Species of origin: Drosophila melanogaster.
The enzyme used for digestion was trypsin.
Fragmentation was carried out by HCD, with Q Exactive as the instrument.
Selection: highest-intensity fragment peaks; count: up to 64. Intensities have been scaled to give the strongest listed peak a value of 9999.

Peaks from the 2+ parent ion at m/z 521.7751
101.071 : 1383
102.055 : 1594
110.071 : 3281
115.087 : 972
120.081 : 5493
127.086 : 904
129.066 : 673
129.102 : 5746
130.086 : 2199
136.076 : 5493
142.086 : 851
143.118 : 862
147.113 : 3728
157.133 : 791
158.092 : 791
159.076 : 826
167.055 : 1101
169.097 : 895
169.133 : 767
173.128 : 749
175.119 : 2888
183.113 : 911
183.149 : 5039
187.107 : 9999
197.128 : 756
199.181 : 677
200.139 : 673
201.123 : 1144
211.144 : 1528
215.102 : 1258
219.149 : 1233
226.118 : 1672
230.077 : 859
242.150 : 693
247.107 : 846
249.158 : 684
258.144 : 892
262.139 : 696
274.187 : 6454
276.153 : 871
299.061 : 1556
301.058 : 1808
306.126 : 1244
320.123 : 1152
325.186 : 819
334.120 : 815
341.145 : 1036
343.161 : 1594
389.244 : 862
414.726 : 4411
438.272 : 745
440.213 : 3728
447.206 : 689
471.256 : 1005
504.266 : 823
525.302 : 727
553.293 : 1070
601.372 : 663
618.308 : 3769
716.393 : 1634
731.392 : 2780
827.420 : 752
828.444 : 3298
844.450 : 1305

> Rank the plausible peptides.
#1 DVPINDIEK (secure, 99%)

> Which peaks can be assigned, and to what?
y1 at 147.11, y2 at 276.15, y4 at 504.27, y5 at 618.31, y6 at 731.39, y7 at 828.44, y7²⁺ at 414.73, b2 at 215.10, y1-H2O at 129.10, y1-NH3 at 130.09, y2-H2O at 258.14, a2 at 187.11, int(PIN) at 325.19, int(IND) at 343.16, int(PIND) at 440.21, int(PINDI) at 553.29, imm(E) at 102.06

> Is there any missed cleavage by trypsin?
There are none.

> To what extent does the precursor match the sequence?
Calculated m/z: 521.7744; error: +1.3 ppm.